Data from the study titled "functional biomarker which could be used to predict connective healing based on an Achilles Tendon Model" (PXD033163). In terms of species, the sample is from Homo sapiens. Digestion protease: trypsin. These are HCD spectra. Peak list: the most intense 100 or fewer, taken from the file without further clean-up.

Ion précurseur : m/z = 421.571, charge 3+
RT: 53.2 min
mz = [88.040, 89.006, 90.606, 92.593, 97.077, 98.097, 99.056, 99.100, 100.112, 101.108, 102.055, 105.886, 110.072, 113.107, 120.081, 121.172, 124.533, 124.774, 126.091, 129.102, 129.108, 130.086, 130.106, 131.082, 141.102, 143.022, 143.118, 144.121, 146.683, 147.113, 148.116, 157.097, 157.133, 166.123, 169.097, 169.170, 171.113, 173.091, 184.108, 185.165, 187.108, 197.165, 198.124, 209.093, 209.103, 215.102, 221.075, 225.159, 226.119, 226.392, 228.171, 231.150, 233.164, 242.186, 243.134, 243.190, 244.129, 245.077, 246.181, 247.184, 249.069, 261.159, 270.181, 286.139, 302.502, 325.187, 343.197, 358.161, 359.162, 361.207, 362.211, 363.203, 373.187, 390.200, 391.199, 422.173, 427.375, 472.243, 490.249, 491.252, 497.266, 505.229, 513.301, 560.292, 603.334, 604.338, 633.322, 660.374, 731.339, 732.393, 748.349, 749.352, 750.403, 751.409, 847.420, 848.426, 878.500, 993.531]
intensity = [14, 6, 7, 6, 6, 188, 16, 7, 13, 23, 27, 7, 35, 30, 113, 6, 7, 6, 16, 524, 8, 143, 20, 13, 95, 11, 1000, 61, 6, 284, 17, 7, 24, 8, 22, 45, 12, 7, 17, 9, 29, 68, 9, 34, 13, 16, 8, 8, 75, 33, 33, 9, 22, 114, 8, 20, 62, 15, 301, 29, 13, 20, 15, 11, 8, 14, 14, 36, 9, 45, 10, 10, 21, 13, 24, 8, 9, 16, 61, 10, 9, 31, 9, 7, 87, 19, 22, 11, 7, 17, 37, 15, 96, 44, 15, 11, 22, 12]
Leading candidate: [Carbamidomethyl]-LVDKFLEDVK, very likely
Modified residues: carbamidomethylation on the N-terminus; Calculated monoisotopic mass: 1261.6918 Da; Explained intensity: 76%; Bond coverage: 9 of 9; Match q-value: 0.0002; From protein: Alpha-1-antitrypsin (SERPINA1, P01009); Protein's organism: Homo sapiens; Measured neutral mass: 1261.691 Da; Order not fixed by the main ion series: none
Ion assignments: 147.11 y1 | 246.18 y2 | 361.21 y3 | 490.25 y4 | 603.33 y5 | 750.40 y6 | 878.50 y7 | 993.53 y8 | 497.27 y8++ | 171.11 b1 | 270.18 b2 | 513.30 b4 | 660.37 b5 | 129.10 y1-H2O | 130.09 y1-NH3 | 228.17 y2-H2O | 343.20 y3-H2O | 472.24 y4-H2O | 732.39 y6-H2O | 143.12 a1 | 242.19 a2 | 187.11 internal VD-CO | 215.10 internal VD | 233.16 internal FL-CO | 243.13 internal LE | 244.13 internal DK | 245.08 internal ED | 261.16 internal FL | 358.16 internal LED | 390.20 internal FLE | 391.20 internal DKF | 505.23 internal FLED | 88.04 immonium D | 101.11 immonium K | 102.06 immonium E | 120.08 immonium F | 130.11 y1-H2O isotope | 144.12 a1 isotope | 148.12 y1 isotope | 243.19 a2 isotope | 247.18 y2 isotope | 359.16 internal LED isotope | 362.21 y3 isotope | 491.25 y4 isotope | 604.34 y5 isotope | 751.41 y6 isotope